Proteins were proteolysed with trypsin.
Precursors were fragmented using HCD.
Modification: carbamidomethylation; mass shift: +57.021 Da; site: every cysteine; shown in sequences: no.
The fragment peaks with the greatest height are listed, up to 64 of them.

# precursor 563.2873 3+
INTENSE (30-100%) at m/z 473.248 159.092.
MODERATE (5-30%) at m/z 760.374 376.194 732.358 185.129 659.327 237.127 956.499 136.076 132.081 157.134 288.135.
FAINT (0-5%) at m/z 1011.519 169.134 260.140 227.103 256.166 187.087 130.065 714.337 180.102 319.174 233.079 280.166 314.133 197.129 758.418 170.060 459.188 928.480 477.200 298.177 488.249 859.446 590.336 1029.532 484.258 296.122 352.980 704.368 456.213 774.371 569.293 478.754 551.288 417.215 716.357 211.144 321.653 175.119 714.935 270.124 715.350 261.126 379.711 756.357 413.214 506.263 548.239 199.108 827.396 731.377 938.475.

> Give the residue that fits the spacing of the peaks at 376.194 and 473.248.
The match is proline (P): gap 97.054, residue mass 97.053.

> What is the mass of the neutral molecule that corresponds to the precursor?
The value is 1686.840 Da, the product of (m/z − 1.00728) and 3.

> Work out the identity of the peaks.
ion	m/z
imm Y	136.076
a2	157.134
imm W	159.092
int PV-CO	169.134
y1	175.119
b2	185.129
int PV	197.129
int PQ(deam)-CO	199.108
int PQ(deam)	227.103
y5++	237.127
b3	256.166
int TW-CO	260.140
int YP	261.126
int TW-H2O	270.124
int PVT-H2O	280.166
int TW	288.135
int PQ(deam)S-H2O	296.122
int PVT	298.177
int PQ(deam)S	314.133
y3	319.174
y6-NH3++	321.653
y4	376.194
y5	473.248
int PQ(deam)SY	477.200
y9++	478.754
int PVTW	484.258
b6-H2O	551.288
b6	569.293
y6	659.327
a7	704.368
b7	732.358
y7	760.374
y8	859.446
b9	928.480
y9	956.499
b10-H2O	1011.519
b10	1029.532

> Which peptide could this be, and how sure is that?
1) LAAPQ(deam)SYPVTWPGSGR	confident

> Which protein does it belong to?
Protein FAM163A (FAM163A, Q96GL9), residues 139 to 154.

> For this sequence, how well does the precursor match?
The calculated value is m/z 563.2861, and the resulting error is +2.1 ppm.

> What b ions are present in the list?
b2, b3, b6, b7, b9 and b10.

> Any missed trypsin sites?
No missed cleavages.